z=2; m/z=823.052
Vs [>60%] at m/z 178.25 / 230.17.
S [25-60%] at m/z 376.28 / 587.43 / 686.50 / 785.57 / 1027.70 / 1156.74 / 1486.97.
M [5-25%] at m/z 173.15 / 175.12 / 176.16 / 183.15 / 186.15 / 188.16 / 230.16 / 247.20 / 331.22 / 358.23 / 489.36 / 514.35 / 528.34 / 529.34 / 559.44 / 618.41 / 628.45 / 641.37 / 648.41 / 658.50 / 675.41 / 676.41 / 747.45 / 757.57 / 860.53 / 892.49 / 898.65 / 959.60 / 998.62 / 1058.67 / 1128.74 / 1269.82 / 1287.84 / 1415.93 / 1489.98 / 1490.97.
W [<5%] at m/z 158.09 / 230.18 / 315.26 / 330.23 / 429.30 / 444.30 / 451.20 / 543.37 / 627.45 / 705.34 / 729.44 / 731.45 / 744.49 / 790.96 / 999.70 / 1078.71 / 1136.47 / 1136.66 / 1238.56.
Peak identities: 376.28 y1 | 489.36 y2 | 618.41 y3 | 747.45 y4 | 860.53 y5 | 959.60 y6 | 1058.67 y7 | 587.43 b1 | 686.50 b2 | 785.57 b3 | 898.65 b4 | 1027.70 b5 | 514.35 b5 2+ | 1156.74 b6 | 1269.82 b7 | 729.44 y4-H2O | 559.44 a1 | 658.50 a2 | 757.57 a3 | 999.70 a5 | 1128.74 a6 | 230.17 cleaved tag
Best match: (tmt)-K(tmt)VVIEEIK(tmt)
Probability: 99%
Mods: a TMT 6/10/11-plex tag on the N-terminus, a TMT 6/10/11-plex tag on K1 and a TMT 6/10/11-plex tag on K8
Explained intensity: 52%
Bond coverage: 7 of 7
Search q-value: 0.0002
Protein match: Peptidase M16 domain protein (Dhaf_3667, B8FQZ7)
Residues: 121-128
Species: Desulfitobacterium hafniense
Observed mass: 1644.089 Da
Order not fixed by the main ion series: none

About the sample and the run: The analysed material came from Desulfitobacterium hafniense DCB-2. Peptides were generated by digestion with trypsin. The mass spectrometer used was Orbitrap Fusion Lumos, with HCD as the fragmentation method.